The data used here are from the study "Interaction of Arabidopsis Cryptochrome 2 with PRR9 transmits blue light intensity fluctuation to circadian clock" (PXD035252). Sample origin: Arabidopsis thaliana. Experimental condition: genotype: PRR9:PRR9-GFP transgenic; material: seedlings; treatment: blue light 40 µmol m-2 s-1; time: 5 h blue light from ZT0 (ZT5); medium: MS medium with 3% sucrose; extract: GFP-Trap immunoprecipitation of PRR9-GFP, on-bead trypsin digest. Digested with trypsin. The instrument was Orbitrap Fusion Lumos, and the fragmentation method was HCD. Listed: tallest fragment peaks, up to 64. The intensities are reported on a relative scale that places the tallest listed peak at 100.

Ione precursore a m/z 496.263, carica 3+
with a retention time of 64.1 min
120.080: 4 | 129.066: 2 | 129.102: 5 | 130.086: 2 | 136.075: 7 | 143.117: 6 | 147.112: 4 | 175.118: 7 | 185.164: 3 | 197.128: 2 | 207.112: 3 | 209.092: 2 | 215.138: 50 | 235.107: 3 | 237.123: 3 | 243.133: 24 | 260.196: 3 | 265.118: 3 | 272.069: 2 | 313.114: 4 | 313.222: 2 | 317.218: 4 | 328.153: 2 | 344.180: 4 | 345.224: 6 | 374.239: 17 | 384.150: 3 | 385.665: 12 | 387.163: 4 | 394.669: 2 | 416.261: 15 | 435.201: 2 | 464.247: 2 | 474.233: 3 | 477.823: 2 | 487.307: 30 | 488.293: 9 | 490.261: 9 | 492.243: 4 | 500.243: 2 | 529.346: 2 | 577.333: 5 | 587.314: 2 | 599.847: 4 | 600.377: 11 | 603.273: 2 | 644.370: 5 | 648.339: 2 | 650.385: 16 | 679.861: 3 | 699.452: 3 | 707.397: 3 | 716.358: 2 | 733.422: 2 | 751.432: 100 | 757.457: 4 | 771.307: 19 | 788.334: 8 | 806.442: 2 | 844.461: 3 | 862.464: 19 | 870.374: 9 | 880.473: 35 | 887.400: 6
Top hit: QC(+57.02)LRDDVLAAGIR (confidence 0.99)
Formula: C61H107N21O20S | Calculated monoisotopic mass: 1485.7722 Da | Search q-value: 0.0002 | Neutral mass: 1485.767 Da | Order taken from the database: L3-D6, L8-A9, G11-I12
Fragment matches:
  175.118 y1
  272.069 b2-NH3
  328.153 b5-H2O++
  345.224 y3
  385.665 b6-H2O++
  387.163 internal RDD
  394.669 b6++
  416.261 y4
  435.201 b7-H2O++
  490.261 precursor-H2O+++
  500.243 internal LRDD
  599.847 y11++
  600.377 y6
  679.861 y12++
  699.452 y7
  771.307 b6-NH3
  788.334 b6
  870.374 b7-NH3
  887.400 b7